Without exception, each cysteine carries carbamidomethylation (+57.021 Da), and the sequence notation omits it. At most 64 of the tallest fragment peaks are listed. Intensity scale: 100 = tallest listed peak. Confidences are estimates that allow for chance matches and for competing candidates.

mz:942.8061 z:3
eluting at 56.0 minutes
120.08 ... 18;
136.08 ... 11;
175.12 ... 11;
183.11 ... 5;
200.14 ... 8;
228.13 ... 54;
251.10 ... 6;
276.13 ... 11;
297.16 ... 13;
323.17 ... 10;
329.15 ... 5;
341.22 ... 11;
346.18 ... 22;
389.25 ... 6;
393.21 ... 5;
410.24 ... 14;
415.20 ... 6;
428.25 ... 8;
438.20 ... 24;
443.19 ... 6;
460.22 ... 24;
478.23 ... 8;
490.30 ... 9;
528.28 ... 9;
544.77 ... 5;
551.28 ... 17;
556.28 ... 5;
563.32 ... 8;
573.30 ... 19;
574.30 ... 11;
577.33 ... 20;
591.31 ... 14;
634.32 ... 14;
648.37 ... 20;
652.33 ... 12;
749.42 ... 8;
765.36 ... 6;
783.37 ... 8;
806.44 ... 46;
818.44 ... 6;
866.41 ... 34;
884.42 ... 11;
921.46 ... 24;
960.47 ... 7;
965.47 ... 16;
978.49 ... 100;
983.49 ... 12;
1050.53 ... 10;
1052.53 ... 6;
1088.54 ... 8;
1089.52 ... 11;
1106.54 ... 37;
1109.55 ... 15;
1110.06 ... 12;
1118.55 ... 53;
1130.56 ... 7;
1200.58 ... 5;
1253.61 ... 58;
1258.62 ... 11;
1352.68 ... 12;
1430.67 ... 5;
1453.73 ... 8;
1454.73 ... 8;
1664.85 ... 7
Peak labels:
  120.08 Imm-F
  136.08 Imm-Y
  175.12 y1
  200.14 a2
  228.13 b2
  251.10 internal SY
  276.13 internal FQ
  323.17 internal PPQ
  341.22 b3
  346.18 internal LTM
  389.25 y3
  410.24 b4-H2O
  428.25 b4
  438.20 internal PPQN[Deamidated]
  478.23 internal NISY
  490.30 y4
  544.77 y11-H2O^2+
  551.28 internal PPQN[Deamidated]L
  563.32 a5
  573.30 b5-H2O
  577.33 y5
  591.31 b5
  648.37 y6
  652.33 internal PPQN[Deamidated]LT
  806.44 y8
  921.46 y9
  960.47 y10-H2O
  978.49 y10
  1088.54 y11-H2O
  1089.52 y11-NH3
  1106.54 y11
  1109.55 y21-H2O^2+
  1118.55 y21^2+
  1253.61 y12
  1352.68 y13
  1453.73 y14
  1454.73 y14 isotope
Ranking:
* LNISYPPQN[Deamidated]LTMTVFQGDGTASTTLR, likely, 65%
* LNISYPPQ[Deamidated]NLTMTVFQGDGTASTTLR, unlikely, 35%
Protein: Sialic acid-binding Ig-like lectin 12 (SIGLEC12, Q96PQ1) | Location: 359-384 | Organism: Homo sapiens | Precursor neutral mass: 2825.396 Da

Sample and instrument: In terms of species, the sample is from Homo sapiens. The protein sample was treated with trypsin for digestion. Method used for fragmentation: HCD.